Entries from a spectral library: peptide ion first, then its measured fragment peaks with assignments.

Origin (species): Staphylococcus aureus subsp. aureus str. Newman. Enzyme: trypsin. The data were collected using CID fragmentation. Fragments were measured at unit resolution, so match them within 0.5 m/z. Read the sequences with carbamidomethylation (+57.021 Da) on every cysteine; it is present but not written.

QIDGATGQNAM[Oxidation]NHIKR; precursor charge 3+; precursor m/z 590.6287
821.40;14 | 814.48;14 | 789.56;82 "b15-H2O²⁺" |
766.10;16 | 765.03;717 "y14²⁺" | 757.12;20 |
756.29;48 | 750.50;14 | 733.04;50 |
725.58;32 | 708.04;69 | 707.37;132 "y13²⁺" |
698.63;12 | 679.59;17 | 678.94;93 "y12²⁺" |
675.51;22 | 668.85;26 | 643.48;663 "y11²⁺" |
611.47;15 | 584.55;56 | 581.83;39 |
581.16;54 | 579.01;1000 | 572.93;146 |
569.27;87 "b6-NH3" | 568.40;46 | 566.91;21 |
564.48;30 | 563.44;729 | 561.39;15 |
560.67;42 | 558.85;13 | 557.72;105 |
555.63;19 | 554.45;16 | 553.34;13 |
552.14;44 | 551.10;16 | 538.30;16 |
517.73;14 | 510.33;132 "y14³⁺" | 504.36;62 |
500.40;43 "y8²⁺" | 472.12;28 | 469.53;20 |
468.19;85 "b5-NH3" | 467.07;25 | 466.02;23 |
457.40;16 | 443.50;17 | 440.11;39 |
416.37;35 "y3" | 400.26;30 | 398.19;15 "b4-NH3 isotope" |
397.11;95 "b4-NH3" | 345.27;13 | 340.18;16 |
339.24;29 "b3-H2O" | 242.17;13 | 225.13;30 "b2-NH3" |
224.25;20 | 214.16;13 | 197.15;19 |
196.12;41
Confidence: 99%

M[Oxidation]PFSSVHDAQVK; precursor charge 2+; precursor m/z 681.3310
1215.63;41 "b11" | 1214.61;29 "y11" | 1197.71;25 |
1118.63;28 "y10 isotope" | 1117.64;71 "y10" | 1116.42;45 "b10" |
1049.77;20 | 1048.60;33 | 1007.54;22 |
988.61;32 "b9" | 971.55;52 "y9 isotope" | 970.67;174 "y9" |
934.67;20 | 917.35;51 "b8" | 903.73;23 |
899.19;20 | 884.60;38 | 883.57;49 "y8" |
796.51;35 "y7" | 760.07;21 | 724.58;47 |
698.37;25 "y6 isotope" | 697.44;82 "y6" | 672.89;306 |
672.19;506 "prec-H2O²⁺" | 665.24;20 | 664.04;84 |
663.27;102 | 654.49;41 | 653.26;22 |
651.22;22 | 650.23;25 | 649.47;1000 |
647.33;23 "b6-H2O" | 646.02;53 | 641.17;44 |
640.27;93 | 638.36;25 | 637.38;47 "a6" |
636.28;34 | 631.51;25 | 628.97;26 |
627.00;186 | 623.83;41 | 618.64;27 |
617.52;19 | 608.17;101 "y11²⁺" | 602.73;19 |
599.86;39 | 599.11;21 | 576.78;25 |
573.80;25 | 572.98;44 | 560.16;98 |
559.18;208 "y10²⁺ or b10²⁺" | 551.50;30 | 550.45;56 |
518.21;20 | 445.37;99 "y4" | 442.08;27 |
417.15;21 | 392.24;25 "b3" | 374.23;52 |
310.15;23
Confidence: 99%

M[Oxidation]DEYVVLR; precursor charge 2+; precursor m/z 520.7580
903.60;39 | 893.56;44 "y7" | 866.52;45 "b7" |
839.53;66 | 838.49;42 | 778.60;211 "y6" |
753.45;63 "b6" | 721.39;137 | 707.06;124 |
706.12;383 | 698.51;42 | 697.49;149 |
696.69;102 | 692.45;39 | 674.44;57 |
663.61;42 | 656.23;55 | 655.40;78 |
654.29;103 "b5" | 650.68;47 | 649.46;622 "y5" |
648.57;1000 | 640.08;40 | 639.34;36 |
636.49;35 | 626.37;39 | 624.70;52 |
611.89;34 | 555.19;101 "b4" | 547.55;101 |
527.40;37 | 514.22;64 | 512.27;198 |
511.58;416 "prec-H2O²⁺" | 509.41;49 | 508.60;134 |
505.38;58 | 503.36;70 | 502.44;148 |
498.54;45 | 492.19;36 | 490.93;76 |
489.44;47 | 488.74;513 | 486.34;244 "y4" |
485.21;35 | 479.61;94 | 466.33;58 |
463.45;37 | 459.23;53 | 457.27;36 |
426.58;43 | 420.39;56 | 419.53;43 |
392.22;194 "b3" | 387.28;345 "y3" | 374.18;44 "b3-H2O" |
310.21;40 | 292.19;64 | 288.18;154 "y2" |
263.07;194 "b2" | 235.12;45 "a2" | 217.10;57 |
175.07;58 "y1"
Confidence: 99%

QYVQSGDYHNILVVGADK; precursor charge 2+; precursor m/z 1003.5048
1861.06;59 "y17-NH3" | 1843.91;154 | 1728.85;69 |
1617.87;112 "b14 isotope" | 1616.98;151 "b14" | 1616.01;65 "y15" |
1600.95;240 | 1599.95;459 | 1599.03;74 |
1518.90;159 | 1517.87;70 "b13" | 1501.89;323 "b13-NH3 isotope" |
1500.79;406 "b13-NH3" | 1500.09;76 | 1488.79;229 "y14 isotope" |
1487.76;225 "y14" | 1419.86;53 "b12 isotope" | 1418.78;69 "b12" |
1402.80;134 | 1401.83;407 | 1400.81;258 "y13" |
1348.76;68 | 1305.56;69 "b11" | 1289.65;175 "b11-NH3 isotope" |
1288.56;244 "b11-NH3" | 1229.84;268 "y11 isotope" | 1228.72;395 "y11" |
1220.67;54 | 1175.57;116 "b10-NH3" | 1078.54;50 "b9" |
1066.66;116 "y10 isotope" | 1065.73;262 "y10" | 1061.60;200 |
995.59;233 | 994.86;1000 "prec-H2O²⁺" | 986.67;591 |
985.88;640 | 977.18;140 | 975.69;120 |
951.27;50 | 930.97;52 | 929.61;156 "y9 isotope" |
928.61;292 "y9" | 921.75;252 | 858.30;271 "y16²⁺" |
817.47;53 | 814.59;64 "y8" | 808.71;149 "y15²⁺" |
800.17;423 | 761.49;93 | 760.52;97 "b7-H2O" |
750.75;103 | 744.80;137 | 702.53;97 "y7 isotope" |
701.48;325 "y7" | 589.30;90 | 588.36;261 "y6 or b5-H2O" |
502.33;51 "b4-NH3" | 490.29;95 "y5 isotope" | 489.27;359 "y5" |
471.34;64 "y5-H2O" | 391.36;86 | 390.22;278 "y4" |
374.20;89 "b3-NH3"
Confidence: 99%